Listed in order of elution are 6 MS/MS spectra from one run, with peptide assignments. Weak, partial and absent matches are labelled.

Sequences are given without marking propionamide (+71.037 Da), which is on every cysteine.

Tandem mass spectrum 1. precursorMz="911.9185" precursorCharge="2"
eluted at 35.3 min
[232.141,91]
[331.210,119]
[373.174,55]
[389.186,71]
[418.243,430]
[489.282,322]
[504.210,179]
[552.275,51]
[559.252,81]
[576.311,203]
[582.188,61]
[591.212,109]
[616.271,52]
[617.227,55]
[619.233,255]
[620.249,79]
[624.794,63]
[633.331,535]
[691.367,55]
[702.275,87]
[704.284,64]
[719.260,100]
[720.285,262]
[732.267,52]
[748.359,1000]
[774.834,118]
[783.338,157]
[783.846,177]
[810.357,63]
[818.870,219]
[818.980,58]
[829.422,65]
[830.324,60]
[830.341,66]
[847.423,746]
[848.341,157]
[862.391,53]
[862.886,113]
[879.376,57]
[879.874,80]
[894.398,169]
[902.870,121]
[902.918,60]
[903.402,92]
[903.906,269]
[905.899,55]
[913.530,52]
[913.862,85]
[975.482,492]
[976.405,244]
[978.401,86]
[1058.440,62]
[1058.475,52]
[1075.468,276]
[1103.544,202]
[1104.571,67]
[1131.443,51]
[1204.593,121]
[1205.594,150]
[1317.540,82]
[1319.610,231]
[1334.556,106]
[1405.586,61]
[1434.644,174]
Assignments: no assignments
Leading candidate: not identified

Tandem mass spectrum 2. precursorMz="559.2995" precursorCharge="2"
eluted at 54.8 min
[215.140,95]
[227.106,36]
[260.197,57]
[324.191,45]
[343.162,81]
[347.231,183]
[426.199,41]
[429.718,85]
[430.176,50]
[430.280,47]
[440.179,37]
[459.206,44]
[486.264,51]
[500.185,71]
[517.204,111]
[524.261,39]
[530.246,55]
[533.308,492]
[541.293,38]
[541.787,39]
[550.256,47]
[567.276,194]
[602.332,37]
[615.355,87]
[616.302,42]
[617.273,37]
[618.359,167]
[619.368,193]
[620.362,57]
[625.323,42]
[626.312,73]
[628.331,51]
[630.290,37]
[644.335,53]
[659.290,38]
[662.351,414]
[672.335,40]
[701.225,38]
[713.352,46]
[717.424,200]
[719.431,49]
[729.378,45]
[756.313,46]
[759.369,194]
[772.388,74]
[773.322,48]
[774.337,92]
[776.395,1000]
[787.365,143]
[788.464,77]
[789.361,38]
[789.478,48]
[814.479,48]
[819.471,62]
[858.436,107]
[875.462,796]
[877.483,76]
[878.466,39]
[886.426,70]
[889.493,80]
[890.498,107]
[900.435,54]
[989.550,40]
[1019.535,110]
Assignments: y2 +LK 260.197, y3 +S 347.231, y4 +W 533.308, y5 +E 662.351, y6 +N 776.395, y7 +V 875.462, y5-H2O 644.335, y6-NH3 759.369, y7-NH3 858.436, y7-NH3++ 429.718, y8-NH3++ 486.264, b3-H2O 324.191, b5-H2O 567.276, a2 215.140, int(VNE) 343.162, int(NEWS) 517.204
Leading candidate: ELVNEWSLK, 99%
Explained intensity: 56%
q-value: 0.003
Organism: Homo sapiens
Order not shown by the fragments: E1-L2, L8-K9
Another precursor seems to contribute: TVEEAENIAVTSGVVR, 3+, precursor 558.63. Ions: y4 430.280, b4 459.206, b5 530.246, y6 618.359, b6 659.290, y7 717.424, y8 788.464

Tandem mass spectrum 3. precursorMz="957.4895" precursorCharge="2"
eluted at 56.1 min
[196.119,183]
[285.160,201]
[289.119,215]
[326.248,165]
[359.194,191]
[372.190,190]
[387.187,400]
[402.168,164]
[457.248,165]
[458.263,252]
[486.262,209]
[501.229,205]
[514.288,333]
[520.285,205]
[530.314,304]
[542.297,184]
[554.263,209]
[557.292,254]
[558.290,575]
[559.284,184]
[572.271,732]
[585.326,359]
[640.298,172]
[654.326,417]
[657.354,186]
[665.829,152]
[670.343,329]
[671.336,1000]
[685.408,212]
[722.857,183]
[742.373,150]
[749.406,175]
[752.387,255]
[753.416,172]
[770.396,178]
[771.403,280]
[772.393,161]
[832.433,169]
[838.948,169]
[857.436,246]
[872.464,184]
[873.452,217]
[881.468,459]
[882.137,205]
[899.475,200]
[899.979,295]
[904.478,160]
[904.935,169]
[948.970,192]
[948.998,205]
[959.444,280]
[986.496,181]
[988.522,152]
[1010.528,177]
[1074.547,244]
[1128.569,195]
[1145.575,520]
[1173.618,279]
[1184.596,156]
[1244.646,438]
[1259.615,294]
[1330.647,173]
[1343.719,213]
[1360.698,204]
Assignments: no assignments
Leading candidate: no reliable match

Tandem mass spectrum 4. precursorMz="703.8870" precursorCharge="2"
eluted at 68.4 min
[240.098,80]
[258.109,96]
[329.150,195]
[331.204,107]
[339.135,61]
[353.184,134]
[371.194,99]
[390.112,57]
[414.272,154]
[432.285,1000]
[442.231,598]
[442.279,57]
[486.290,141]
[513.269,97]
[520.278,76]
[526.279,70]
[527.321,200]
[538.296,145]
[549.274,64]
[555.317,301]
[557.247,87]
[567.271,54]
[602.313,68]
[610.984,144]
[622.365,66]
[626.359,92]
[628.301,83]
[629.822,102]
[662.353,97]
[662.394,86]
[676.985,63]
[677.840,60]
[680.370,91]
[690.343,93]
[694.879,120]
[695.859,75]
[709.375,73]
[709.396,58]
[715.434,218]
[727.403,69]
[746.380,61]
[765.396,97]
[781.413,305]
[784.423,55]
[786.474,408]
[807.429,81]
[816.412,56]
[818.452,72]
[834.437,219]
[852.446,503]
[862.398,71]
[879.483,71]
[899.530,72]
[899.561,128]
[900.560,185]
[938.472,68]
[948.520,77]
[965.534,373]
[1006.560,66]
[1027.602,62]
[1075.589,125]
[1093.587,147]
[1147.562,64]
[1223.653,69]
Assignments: no assignments
Leading candidate: unidentified

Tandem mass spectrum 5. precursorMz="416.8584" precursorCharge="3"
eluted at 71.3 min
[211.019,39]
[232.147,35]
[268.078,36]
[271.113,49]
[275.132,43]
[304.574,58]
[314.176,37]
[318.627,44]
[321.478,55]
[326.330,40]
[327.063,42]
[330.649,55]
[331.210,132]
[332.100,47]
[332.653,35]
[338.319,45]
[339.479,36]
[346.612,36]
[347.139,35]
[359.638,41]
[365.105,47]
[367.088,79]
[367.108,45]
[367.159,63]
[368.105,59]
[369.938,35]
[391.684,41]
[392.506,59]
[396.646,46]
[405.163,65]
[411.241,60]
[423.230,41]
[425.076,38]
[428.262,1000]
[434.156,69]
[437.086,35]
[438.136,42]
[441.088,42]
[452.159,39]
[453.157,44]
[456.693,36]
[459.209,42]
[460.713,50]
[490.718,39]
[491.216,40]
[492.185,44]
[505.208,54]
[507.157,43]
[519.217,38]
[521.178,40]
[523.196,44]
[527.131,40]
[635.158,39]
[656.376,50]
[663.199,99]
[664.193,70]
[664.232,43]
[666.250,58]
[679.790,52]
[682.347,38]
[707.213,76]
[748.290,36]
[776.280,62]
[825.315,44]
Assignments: no assignments
Leading candidate: unidentified

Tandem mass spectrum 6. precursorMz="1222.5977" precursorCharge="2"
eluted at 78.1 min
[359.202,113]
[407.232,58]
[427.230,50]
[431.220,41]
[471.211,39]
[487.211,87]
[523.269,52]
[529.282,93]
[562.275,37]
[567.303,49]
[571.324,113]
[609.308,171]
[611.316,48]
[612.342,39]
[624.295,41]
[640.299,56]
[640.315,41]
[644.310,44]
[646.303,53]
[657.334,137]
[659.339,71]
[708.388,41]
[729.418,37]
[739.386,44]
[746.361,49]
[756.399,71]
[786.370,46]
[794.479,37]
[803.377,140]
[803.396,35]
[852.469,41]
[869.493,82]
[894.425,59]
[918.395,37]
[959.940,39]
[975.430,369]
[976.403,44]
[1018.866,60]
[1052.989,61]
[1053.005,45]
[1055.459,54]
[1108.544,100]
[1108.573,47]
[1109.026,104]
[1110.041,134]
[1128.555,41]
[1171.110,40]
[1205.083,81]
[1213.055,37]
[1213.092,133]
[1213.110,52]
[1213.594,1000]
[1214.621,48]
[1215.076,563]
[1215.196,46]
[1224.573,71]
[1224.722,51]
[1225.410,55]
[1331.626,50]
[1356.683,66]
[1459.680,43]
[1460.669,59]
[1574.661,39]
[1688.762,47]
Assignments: no assignments
Leading candidate: unknown
Some peaks fit a peptide that may have been co-isolated: QVLGQMVIDEELLGDGHSYSPR, 2+, precursor 1222.09. Ions: y3 359.202, y6 746.361, y7 803.377, b8 869.493, y9 975.430, y13 1459.680

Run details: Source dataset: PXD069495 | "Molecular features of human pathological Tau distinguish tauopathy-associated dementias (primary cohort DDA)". The sample comes from Homo sapiens. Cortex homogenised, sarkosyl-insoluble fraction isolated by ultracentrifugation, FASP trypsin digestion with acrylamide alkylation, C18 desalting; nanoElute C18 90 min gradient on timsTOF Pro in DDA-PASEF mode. Experimental condition: material: cerebral cortex; clinical group: chronic traumatic encephalopathy; extract: sarkosyl-insoluble fraction. Proteolytic enzyme: trypsin. Which instrument? timsTOF Pro.